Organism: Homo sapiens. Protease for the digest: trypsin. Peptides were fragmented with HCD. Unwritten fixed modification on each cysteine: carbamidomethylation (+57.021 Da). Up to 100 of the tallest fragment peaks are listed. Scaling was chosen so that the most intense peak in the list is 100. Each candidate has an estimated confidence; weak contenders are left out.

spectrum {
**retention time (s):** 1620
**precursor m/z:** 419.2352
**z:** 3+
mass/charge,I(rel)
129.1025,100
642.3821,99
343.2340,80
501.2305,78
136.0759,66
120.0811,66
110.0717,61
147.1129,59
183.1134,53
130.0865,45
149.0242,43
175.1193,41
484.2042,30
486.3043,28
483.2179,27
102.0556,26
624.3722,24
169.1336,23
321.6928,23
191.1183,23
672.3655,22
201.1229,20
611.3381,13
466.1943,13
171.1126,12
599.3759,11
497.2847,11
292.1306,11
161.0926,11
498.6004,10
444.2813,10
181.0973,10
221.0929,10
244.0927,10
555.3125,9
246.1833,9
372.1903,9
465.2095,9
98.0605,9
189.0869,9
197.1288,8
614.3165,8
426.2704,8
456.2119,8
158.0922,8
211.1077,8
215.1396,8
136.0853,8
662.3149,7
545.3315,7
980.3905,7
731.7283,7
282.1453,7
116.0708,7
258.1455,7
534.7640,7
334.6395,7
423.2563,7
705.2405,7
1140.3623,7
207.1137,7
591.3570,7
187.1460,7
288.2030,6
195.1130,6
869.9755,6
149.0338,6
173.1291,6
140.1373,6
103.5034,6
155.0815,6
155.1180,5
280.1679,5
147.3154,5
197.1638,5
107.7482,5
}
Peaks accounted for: 147.1129 = y1 +K | 246.1833 = y2 +V | 343.2340 = y3 +P | 444.2813 = y4 +T | 545.3315 = y5 +T | 642.3821 = y6 +P | 321.6928 = y6++ | 258.1455 = b2 +KE | 372.1903 = b3 +N | 501.2305 = b4 +E | 614.3165 = b5 +L | 129.1025 = y1-H2O | 130.0865 = y1-NH3 | 426.2704 = y4-H2O | 624.3722 = y6-H2O | 483.2179 = b4-H2O | 484.2042 = b4-NH3 | 102.0556 = imm. E
Top candidate: KENELPTTPVK [0.99]
Modified residues: none; Calculated mass: 1254.6820 Da; Explained intensity: 44%; Bond coverage: 9 of 10; Protein match: Deformed epidermal autoregulatory factor 1 homolog (DEAF1, O75398); Location: 305-315; Organism: Homo sapiens; Measured neutral mass: 1254.684 Da; Order not fixed by the main ion series: K1-E2